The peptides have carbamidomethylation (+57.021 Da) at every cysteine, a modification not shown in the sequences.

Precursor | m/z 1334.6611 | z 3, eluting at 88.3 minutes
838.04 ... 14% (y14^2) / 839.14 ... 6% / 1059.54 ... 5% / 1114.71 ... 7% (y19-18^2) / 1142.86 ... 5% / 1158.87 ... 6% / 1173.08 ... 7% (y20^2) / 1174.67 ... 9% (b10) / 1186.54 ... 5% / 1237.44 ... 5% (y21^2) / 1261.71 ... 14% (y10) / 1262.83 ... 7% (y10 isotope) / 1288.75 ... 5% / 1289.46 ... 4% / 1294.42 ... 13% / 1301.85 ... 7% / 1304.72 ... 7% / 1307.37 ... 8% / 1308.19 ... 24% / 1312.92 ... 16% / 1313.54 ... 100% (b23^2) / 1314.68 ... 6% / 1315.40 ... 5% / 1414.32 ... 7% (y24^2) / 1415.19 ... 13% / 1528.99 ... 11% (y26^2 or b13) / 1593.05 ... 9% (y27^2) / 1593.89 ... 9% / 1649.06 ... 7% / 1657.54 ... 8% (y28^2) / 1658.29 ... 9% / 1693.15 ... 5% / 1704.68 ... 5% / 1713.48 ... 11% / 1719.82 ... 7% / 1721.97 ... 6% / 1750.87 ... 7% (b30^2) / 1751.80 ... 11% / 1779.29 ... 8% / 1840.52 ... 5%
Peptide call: M[Oxidation]VSLLQEKNDLQLQVQAEQDNLADAEERCDQLIK at M+1
How sure: 0.85
Close rivals: anything else (0.15)
PTMs: oxidation on M1 | Elemental formula: C166H278N48O62S2 | Share of listed intensity explained: 48% | Cleavages seen: 9 of 33 | Neutral mass: 4000.961 Da (M+1 peak) | Residues the ladder does not order: M1-Q6, K8-D10, L11-L13, V15-D20, N21-A23, A25-D30, Q31-K34

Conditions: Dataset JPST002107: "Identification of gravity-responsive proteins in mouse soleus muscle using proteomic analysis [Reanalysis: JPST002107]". Origin (species): Mus musculus. Proteins were proteolysed with trypsin. Mass spectrometer LTQ Orbitrap Elite, fragmentation CID. Fragment m/z values are accurate only to about 0.5.